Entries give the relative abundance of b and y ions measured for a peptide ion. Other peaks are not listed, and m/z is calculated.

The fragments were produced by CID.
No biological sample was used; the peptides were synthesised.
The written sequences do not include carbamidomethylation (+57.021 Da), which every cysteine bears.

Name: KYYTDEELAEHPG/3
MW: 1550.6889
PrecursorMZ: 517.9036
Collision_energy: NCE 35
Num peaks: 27
173.092 60 y2
255.619 90 y5++
292.166 60 b2
310.151 160 y3
312.161 350 y6++
376.682 50 y7++
400.677 70 b6++
439.194 999 y4
441.204 60 y8++
455.229 90 b3
465.198 320 b7++
498.717 150 y9++
510.231 819 y5
521.740 80 b8++
549.241 20 y10++
556.277 70 b4
557.259 619 b9++
621.780 310 b10++
623.315 400 y6
630.773 30 y11++
671.304 100 b5
690.309 509 b11++
712.304 20 y12++
752.357 70 y7
800.346 150 b6
929.389 609 b7
1042.473 70 b8

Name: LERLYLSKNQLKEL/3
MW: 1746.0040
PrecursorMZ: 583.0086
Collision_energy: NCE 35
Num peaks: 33
195.123 40 y3++
243.134 240 b2
261.145 50 y2
315.695 10 y5++
338.195 50 b5++
372.716 30 y6++
389.239 80 y3
394.737 30 b6++
399.235 90 b3
436.764 50 y7++
438.253 20 b7++
480.280 90 y8++
502.324 260 y4
512.319 220 b4
536.822 50 y9++
559.322 180 b9++
618.353 30 y10++
623.351 150 b10++
630.382 70 y5
675.382 250 b5
679.893 200 b11++
743.941 669 b12++
744.425 999 y6
752.946 330 y12++
788.466 310 b6
808.462 250 b13++
817.467 270 y13++
872.520 40 y7
875.499 220 b7
959.552 50 y8
1003.594 130 b8
1117.636 20 b9
1245.695 10 b10

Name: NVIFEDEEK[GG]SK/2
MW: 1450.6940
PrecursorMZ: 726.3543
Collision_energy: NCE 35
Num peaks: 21
214.119 70 b2
234.145 40 y2
327.203 340 b3
474.271 50 b4
476.283 120 y3
489.722 20 y7++
563.257 60 y8++
603.314 50 b5
605.325 130 y4
619.799 799 y9++
669.333 260 y10++
718.341 130 b6
734.368 90 y5
847.383 30 b7
849.395 280 y6
976.426 50 b8
978.437 430 y7
1125.506 999 y8
1218.564 90 b9
1238.590 480 y9
1305.596 50 b10

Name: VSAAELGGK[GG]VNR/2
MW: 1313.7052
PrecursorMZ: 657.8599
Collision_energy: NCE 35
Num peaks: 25
258.145 20 b3
289.162 100 y2
329.182 50 b4
372.709 10 y6++
388.230 130 y3
429.251 30 y7++
458.225 60 b5
464.248 20 b9++
493.773 40 y8++
529.291 120 y9++
564.810 220 y10++
571.309 170 b6
608.326 120 y11++
628.330 80 b7
630.368 140 y4
685.352 30 b8
687.390 320 y5
744.411 999 y6
857.495 430 y7
927.489 90 b9
986.538 200 y8
1026.558 100 b10
1057.575 40 y9
1128.612 20 y10
1140.601 50 b11

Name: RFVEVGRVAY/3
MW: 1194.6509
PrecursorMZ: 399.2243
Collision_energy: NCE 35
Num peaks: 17
182.081 390 y1
253.118 60 y2
266.648 100 b4++
283.158 50 y5++
304.177 30 b2
316.182 180 b5++
332.692 260 y6++
344.692 40 b6++
352.187 20 y3
403.245 50 b3
422.743 50 b7++
472.277 100 b8++
508.288 999 y4
532.288 430 b4
565.309 470 y5
631.356 30 b5
664.378 140 y6

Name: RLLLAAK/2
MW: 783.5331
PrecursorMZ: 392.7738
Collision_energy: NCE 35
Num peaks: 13
147.113 280 y1
201.639 30 y4++
218.150 170 y2
270.192 20 b2
284.202 20 b5++
289.187 90 y3
383.277 80 b3
402.271 30 y4
496.361 220 b4
515.355 30 y5
567.398 629 b5
628.439 40 y6
638.435 999 b6

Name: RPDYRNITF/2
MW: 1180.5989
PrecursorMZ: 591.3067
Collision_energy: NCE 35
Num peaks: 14
254.161 190 b2
267.134 50 y2
344.680 40 b5++
369.188 500 b3
401.701 130 b6++
458.243 80 b7++
508.767 200 b8++
513.256 30 y8++
532.251 20 b4
650.362 20 y5
688.353 20 b5
813.425 999 y6
928.452 200 y7
1025.505 130 y8